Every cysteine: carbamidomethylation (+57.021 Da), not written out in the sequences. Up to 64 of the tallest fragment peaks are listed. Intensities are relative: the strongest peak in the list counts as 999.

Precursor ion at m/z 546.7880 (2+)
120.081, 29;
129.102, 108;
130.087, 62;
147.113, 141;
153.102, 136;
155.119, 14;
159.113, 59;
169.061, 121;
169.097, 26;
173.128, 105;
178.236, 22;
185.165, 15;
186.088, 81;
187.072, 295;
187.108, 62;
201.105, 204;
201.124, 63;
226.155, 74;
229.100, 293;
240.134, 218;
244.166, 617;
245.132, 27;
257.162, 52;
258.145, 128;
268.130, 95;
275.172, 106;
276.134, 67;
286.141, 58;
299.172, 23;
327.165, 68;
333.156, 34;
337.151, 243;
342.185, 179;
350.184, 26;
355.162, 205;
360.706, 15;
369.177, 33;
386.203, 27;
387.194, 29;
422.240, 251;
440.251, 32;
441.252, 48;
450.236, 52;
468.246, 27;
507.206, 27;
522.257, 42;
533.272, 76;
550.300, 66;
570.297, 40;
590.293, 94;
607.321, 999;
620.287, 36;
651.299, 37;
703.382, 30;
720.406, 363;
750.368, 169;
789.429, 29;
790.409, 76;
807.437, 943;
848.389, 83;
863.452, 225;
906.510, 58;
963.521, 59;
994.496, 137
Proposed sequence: EGVSLGQFQK
Confidence: near certain, 99%
Other possibilities: none close
Modifications: none
Elemental formula: C48H77N13O16
Calculated mass: 1091.5611 Da
Mass error: +0.3 ppm
Share of listed intensity explained: 62%
Bonds covered: 9 of 9
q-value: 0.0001
From protein: H/ACA ribonucleoprotein complex subunit 4-like (LOC113492352, A0A7E5VBG0)
Protein's organism: Trichoplusia ni
Stretches of unproven order: none
Marked peaks: imm. F (120.081) | y1-H2O+ (129.102) | y1-NH3+ (130.087) | y1+ (147.113) | int VS-CO (159.113) | b2-H2O+ (169.061) | int VS-H2O (169.097) | int SL-CO (173.128) | int GQ (186.088) | b2+ (187.072) | int VS (187.108) | int SL (201.124) | y2-H2O+ (257.162) | a3+ (258.145) | b3-H2O+ (268.130) | y2+ (275.172) | int QF (276.134) | b3+ (286.141) | int LGQ (299.172) | int GQF (333.156) | b4-H2O+ (355.162) | y6++ (360.706) | int SLGQ (386.203) | y3+ (422.240) | b5-H2O+ (468.246) | y4-NH3+ (533.272) | y4+ (550.300) | y5-NH3+ (590.293) | y5+ (607.321) | y6-NH3+ (703.382) | y6+ (720.406) | y7-H2O+ (789.429) | y7-NH3+ (790.409) | y7+ (807.437) | y8+ (906.510) | y9+ (963.521)

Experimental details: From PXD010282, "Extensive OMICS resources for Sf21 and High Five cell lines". The study covers Spodoptera frugiperda and Trichoplusia ni. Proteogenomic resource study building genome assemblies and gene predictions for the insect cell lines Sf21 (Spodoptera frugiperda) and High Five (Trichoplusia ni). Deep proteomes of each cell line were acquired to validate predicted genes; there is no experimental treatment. Recorded for this sample: strain: High Five; material: cells; extract: tryptic peptides, high pH reversed-phase prefractionated; method: MaxQuant Andromeda peak list, HCD FTMS. The proteins had been digested by trypsin. Note that fragments of known charge are reported as if singly charged.